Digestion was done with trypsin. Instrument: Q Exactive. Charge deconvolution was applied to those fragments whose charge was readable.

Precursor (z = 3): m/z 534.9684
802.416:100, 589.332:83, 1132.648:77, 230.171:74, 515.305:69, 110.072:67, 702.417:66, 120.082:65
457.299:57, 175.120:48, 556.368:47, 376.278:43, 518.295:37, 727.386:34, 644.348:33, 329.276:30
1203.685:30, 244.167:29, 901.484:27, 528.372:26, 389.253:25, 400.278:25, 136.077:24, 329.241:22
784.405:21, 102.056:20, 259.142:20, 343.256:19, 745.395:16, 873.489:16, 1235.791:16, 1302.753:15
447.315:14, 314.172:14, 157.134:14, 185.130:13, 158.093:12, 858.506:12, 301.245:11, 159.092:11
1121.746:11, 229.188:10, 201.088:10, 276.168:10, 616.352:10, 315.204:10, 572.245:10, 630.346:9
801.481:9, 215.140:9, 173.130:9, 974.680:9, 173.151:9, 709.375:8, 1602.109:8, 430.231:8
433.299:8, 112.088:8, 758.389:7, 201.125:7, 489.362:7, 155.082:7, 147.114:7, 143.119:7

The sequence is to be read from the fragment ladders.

The precursor appears at m/z 534.9684 with charge 3+; its neutral mass is 1601.883 Da.

The y series goes from the C-terminus, and its starting value is water plus a proton (19.018):
y1 175.120: +156.102 = R
y2 276.168: +101.048 = T
y3 389.253: +113.085 = L/I
y4 518.295: +129.042 = E
y5 589.332: +71.037 = A
y6 702.417: +113.085 = L/I
y7 801.481: +99.064 = V
y8 858.506: +57.025 = G
MH+ exceeds the last y ion by 744.38, corresponding to residues not identified by this step

b ions: N-terminus first, starting mass one proton (1.007):
b1 329.241: +328.234 = V with the terminal +229.16
b2 400.278: +71.037 = A
b3 515.305: +115.027 = D
b4 644.348: +129.043 = E
b5 745.395: +101.047 = T
b6 802.416: +57.021 = G
b7 901.484: +99.068 = V

Spectrum assigned to [TMT6plex]-VADETGVLAEITR (calc. 1601.883 Da). The ladders do not distinguish L from I.

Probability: 0.99
Assigned peaks:
102.056 → Imm-E
112.088 → Imm-R-NH3
157.134 → int(LA-CO)
158.093 → y1-NH3
175.120 → y1
185.130 → int(LA)
201.088 → int(AE)
215.140 → int(IT)
230.171 → tag ion
259.142 → y2-NH3
276.168 → y2
301.245 → a1
314.172 → int(LAE)
329.241 → b1
389.253 → y3
400.278 → b2
515.305 → b3
518.295 → y4
589.332 → y5
616.352 → a4
644.348 → b4
702.417 → y6
727.386 → b5-H2O
745.395 → b5
784.405 → b6-H2O
801.481 → y7
802.416 → b6
858.506 → y8
873.489 → a7
901.484 → b7